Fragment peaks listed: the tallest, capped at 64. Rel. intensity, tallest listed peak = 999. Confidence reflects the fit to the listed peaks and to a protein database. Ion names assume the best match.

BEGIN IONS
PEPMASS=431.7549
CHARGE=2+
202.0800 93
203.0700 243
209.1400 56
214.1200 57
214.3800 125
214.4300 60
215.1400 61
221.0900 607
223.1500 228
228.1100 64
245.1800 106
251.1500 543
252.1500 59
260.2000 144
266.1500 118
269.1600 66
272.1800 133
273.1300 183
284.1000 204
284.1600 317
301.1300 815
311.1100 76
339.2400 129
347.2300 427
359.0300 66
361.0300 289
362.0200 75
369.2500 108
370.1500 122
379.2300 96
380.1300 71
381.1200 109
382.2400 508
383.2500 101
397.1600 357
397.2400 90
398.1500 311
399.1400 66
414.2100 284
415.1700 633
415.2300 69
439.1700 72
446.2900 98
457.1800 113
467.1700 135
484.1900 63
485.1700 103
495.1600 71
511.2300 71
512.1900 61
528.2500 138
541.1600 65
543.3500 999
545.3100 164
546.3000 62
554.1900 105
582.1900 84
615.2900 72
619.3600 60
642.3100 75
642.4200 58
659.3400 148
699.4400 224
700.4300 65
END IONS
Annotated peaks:
y2 260.2000
y3 347.2300
y4 446.2900
y5 543.3500
y5(2+) 272.1800
y6 642.4200
y7 699.4400
b2 221.0900
y4-NH3(2+) 215.1400
int. PVS-H2O 266.1500
int. PVS 284.1600
Best match: YGVPVSLK (prob. 0.99)
PTMs: none
Formula: C41H67N9O11
Monoisotopic mass: 861.4960 Da
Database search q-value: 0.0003
Protein's organism: Rattus norvegicus
Precursor neutral mass: 861.495 Da
Termini: one end was not made by the enzyme
Residues whose order the peaks leave open: L7-K8

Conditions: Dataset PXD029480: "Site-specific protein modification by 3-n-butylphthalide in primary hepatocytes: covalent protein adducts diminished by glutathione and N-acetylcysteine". Species sampled: Rattus norvegicus. Protease for the digest: trypsin. The instrument in this experiment was Q Exactive HF-X.